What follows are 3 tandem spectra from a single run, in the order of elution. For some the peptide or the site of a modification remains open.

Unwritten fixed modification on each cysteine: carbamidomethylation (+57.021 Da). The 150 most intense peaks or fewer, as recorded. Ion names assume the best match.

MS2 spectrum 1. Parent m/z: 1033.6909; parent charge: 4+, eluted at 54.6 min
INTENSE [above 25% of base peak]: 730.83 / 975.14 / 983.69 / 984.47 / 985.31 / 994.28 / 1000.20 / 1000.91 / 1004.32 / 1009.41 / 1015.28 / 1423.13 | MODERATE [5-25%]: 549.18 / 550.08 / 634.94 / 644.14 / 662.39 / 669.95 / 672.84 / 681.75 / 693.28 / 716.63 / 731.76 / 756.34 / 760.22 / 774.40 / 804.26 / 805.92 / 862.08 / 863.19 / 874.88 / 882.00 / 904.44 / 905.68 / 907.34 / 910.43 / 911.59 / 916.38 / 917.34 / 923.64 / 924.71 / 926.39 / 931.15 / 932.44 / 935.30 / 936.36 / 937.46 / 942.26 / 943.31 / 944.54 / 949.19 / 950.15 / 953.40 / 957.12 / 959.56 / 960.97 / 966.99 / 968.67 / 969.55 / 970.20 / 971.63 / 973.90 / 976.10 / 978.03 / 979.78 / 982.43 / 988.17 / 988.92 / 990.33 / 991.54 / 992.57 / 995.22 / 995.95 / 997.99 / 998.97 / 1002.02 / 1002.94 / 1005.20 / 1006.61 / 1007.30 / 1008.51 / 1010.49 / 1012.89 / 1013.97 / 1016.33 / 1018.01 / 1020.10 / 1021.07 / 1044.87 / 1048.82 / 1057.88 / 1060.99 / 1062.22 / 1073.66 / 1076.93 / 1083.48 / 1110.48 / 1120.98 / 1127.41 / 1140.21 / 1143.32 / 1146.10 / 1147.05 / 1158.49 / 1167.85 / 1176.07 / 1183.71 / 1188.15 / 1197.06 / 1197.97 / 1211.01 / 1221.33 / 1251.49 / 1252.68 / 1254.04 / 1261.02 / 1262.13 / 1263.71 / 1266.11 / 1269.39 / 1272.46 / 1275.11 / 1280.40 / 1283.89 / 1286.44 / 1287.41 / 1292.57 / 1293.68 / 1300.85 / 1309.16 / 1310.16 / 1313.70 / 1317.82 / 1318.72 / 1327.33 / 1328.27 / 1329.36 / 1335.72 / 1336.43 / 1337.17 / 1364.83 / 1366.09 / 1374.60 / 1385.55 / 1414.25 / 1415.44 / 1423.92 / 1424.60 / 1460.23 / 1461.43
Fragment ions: 760.22 (y6+), 730.83 (y12++), 774.40 (y13++), 882.00 (y15++), 932.44 (y16++), 1261.02 (y22++), 1423.13 (y25++), 1000.20 (b9+), 1158.49 (b11+), 1286.44 (b12+), 1006.61 (b19++), 1292.57 (b24++), 904.44 (y8-H3PO4+), 1009.41 (prec-H3PO4++++), 1287.41 (b12+ isotope)
Best match: NIQQDNSEAGTQPQVQTDGQQTSQSPPS[Phospho]PELTS[Phospho]EESK via the M+1 peak [30%]; alternatively NIQQDNSEAGTQPQVQTDGQQTSQSPPS[Phospho]PELTSEES[Phospho]K via the M+1 peak [25%]; alternatively NIQQDNSEAGTQPQVQTDGQQTSQSPPS[Phospho]PELT[Phospho]SEESK via the M+1 peak [15%]; alternatively NIQQDNSEAGTQPQVQTDGQQTSQSPPSPELTS[Phospho]EES[Phospho]K via the M+1 peak [5%]
Same sequence; the site is what is uncertain.

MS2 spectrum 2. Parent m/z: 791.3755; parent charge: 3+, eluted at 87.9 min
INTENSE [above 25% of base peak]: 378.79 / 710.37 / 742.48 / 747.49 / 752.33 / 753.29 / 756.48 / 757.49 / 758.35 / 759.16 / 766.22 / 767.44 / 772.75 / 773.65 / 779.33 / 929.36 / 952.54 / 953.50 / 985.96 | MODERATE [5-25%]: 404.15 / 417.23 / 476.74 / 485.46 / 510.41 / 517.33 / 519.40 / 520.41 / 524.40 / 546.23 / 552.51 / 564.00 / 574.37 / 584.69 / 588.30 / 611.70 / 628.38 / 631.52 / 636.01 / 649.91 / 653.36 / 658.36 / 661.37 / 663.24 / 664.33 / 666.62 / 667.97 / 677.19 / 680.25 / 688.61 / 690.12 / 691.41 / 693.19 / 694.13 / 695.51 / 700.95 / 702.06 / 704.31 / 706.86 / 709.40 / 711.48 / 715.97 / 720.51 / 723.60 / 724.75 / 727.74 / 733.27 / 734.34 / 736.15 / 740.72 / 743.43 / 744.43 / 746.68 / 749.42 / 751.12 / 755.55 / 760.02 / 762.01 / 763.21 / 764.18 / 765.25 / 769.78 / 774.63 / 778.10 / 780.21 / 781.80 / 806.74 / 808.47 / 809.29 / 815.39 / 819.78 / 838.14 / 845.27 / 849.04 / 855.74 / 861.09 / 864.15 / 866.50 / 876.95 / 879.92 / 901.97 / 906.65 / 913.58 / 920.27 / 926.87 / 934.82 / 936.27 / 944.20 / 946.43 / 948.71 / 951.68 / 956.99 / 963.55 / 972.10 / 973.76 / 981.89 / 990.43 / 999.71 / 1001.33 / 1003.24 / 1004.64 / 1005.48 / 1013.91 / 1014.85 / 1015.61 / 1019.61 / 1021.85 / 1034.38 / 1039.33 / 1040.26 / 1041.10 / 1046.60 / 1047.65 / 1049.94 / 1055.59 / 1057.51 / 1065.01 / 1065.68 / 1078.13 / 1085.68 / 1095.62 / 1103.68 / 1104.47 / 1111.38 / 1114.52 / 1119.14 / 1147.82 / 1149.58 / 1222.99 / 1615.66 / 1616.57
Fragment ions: 417.23 (y3+), 546.23 (y4+), 756.48 (y6+), 952.54 (y8+), 691.41 (y12++), 946.43 (y16++), 990.43 (b8+), 710.37 (b12++), 1615.66 (b14+), 913.58 (b16++), 1005.48 (b9-H3PO4+), 929.36 (b17-H3PO4++), 985.96 (b18-H3PO4++), 953.50 (y8+ isotope), 1616.57 (b14+ isotope)
Best match: TSYQS[Phospho]LTELNDSPVPLELER via the M+1 peak [35%]; alternatively TS[Phospho]YQSLTELNDSPVPLELER via the M+1 peak [30%]; alternatively T[Phospho]SYQSLTELNDSPVPLELER via the M+1 peak [20%]; alternatively TSYQSLT[Phospho]ELNDSPVPLELER via the M+1 peak [10%]
Same sequence; the site is what is uncertain.
From protein: Syntaxin-binding protein 5-like (Stxbp5l, Q5DQR4) | Protein's organism: Mus musculus

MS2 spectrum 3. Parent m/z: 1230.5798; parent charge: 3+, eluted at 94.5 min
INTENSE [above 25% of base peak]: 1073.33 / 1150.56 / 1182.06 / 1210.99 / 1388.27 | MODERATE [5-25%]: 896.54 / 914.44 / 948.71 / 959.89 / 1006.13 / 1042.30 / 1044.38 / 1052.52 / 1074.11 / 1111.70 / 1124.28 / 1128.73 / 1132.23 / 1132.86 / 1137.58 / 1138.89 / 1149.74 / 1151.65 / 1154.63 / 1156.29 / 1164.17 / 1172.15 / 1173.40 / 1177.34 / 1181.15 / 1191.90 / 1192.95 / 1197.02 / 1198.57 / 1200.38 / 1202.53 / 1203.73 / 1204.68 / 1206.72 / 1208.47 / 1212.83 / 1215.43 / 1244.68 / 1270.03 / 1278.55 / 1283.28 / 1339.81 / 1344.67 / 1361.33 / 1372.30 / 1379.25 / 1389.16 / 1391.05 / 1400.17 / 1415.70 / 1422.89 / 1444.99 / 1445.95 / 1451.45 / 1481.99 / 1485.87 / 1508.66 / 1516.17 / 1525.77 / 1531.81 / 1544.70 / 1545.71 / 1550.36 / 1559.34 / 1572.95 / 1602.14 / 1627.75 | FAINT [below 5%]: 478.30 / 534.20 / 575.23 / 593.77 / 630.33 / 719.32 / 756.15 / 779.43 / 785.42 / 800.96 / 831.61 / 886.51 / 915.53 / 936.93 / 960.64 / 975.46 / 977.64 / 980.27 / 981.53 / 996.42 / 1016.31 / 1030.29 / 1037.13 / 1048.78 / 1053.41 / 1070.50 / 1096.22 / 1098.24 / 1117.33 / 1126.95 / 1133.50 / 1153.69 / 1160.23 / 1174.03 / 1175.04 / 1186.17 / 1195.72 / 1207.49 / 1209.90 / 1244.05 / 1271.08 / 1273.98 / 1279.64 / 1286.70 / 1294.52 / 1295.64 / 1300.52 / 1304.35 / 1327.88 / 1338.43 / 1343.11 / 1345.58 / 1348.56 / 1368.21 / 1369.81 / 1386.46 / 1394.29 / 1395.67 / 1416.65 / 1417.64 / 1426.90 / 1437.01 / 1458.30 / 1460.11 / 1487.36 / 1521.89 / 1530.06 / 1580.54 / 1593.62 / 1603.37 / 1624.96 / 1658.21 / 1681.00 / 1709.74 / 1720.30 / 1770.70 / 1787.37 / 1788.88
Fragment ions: 575.23 (y5+), 886.51 (y8+), 1150.56 (y10+), 1278.55 (y12+), 1073.33 (y21++), 1137.58 (y22++), 1173.40 (y23++), 1339.81 (y26++), 1388.27 (y27++), 1444.99 (y28++), 914.44 (b9+), 1344.67 (b13+), 1415.70 (b14+), 1544.70 (b15+), 1270.03 (b26++), 1052.52 (y10-H3PO4+), 1128.73 (y22-H2O++), 1124.28 (y23-H3PO4++), 1164.17 (y23-H2O++), 1197.02 (b24-H2O++), 915.53 (b9+ isotope), 1151.65 (y10+ isotope), 1279.64 (y12+ isotope), 1345.58 (b13+ isotope), 1416.65 (b14+ isotope), 1545.71 (b15+ isotope)
Best match: EGSLGDELLPLGYAEPEPQEGASAGAPS[Phospho]PTLELASR via the M+1 peak [70%]; alternatively EGSLGDELLPLGYAEPEPQEGASAGAPSPT[Phospho]LELASR via the M+1 peak [10%]; alternatively EGSLGDELLPLGYAEPEPQEGASAGAPSPTLELAS[Phospho]R via the M+1 peak [5%]
Same sequence; the site is what is uncertain.
From protein: BTB/POZ domain-containing protein KCTD12 (Kctd12, Q6WVG3) | Protein's organism: Mus musculus

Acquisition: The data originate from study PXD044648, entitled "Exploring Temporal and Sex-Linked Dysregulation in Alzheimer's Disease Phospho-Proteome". Sample organism: Mus musculus. Hippocampus lysed in 2% SDS with protease/phosphatase inhibitors, FASP digestion with LysC/trypsin, C18 desalting, TiO2 phosphopeptide enrichment; 300 ng injected, randomized; NanoAcquity UPLC with Orbitrap Elite LC-MS/MS. Sample conditions: material: hippocampus; time: 9 months of age; extract: TiO2-enriched phosphopeptides. Digestion protease: trypsin. Recorded with CID fragmentation (instrument: LTQ Orbitrap Elite). Expect fragment mass errors of up to 0.5 m/z.